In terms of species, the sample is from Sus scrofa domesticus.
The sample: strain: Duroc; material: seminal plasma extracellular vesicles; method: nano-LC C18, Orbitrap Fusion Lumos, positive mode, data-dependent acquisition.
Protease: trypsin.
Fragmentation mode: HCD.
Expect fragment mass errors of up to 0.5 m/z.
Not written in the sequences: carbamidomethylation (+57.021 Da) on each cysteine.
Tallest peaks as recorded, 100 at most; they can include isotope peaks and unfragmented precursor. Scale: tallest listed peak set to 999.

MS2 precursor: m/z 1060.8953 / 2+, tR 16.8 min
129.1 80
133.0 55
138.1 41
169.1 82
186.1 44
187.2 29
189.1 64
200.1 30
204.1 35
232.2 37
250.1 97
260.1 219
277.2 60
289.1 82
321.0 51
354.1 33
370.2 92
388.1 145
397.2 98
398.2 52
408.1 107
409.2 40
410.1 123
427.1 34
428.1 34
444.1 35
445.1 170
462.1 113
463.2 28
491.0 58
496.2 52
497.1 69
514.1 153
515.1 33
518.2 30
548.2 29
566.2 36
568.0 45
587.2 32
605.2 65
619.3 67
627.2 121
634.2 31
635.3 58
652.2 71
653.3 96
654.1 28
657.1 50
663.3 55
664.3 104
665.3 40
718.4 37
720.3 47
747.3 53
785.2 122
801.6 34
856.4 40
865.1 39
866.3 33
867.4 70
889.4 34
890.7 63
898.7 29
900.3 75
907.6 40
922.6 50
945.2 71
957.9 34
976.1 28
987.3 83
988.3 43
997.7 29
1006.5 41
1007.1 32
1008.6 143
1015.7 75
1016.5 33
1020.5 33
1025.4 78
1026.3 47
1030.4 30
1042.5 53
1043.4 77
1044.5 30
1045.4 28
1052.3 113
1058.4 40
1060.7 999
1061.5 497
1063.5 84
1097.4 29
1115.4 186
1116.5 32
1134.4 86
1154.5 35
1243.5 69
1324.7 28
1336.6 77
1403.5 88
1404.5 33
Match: (+27.99)-CAQGCICKGASDKCSCCA
Est. probability: 0.90
Other possibilities: -
Mods: formylation on the N-terminus
Formula: C77H129N27O31S6
Theoretical neutral mass: 2119.7672 Da
Precursor error: +4.2 ppm
Residues the ladder does not order: C17-A18
Peaks accounted for: 250.1: y2; 410.1: y3; 497.1: y4; 657.1: y5; 785.2: y6; 900.3: y7; 987.3: y8; 1058.4: y9; 1115.4: y10; 1243.5: y11; 1403.5: y12; 867.4: y15²⁺; 189.1: b1; 260.1: b2; 388.1: b3; 445.1: b4; 605.2: b5; 1006.5: b8; 1063.5: b9; 1134.4: b10; 1336.6: b12; 1097.4: y10-H2O; 427.1: b4-H2O; 428.1: b4-NH3; 587.2: b5-H2O; 988.3: y8+i; 1404.5: y12+i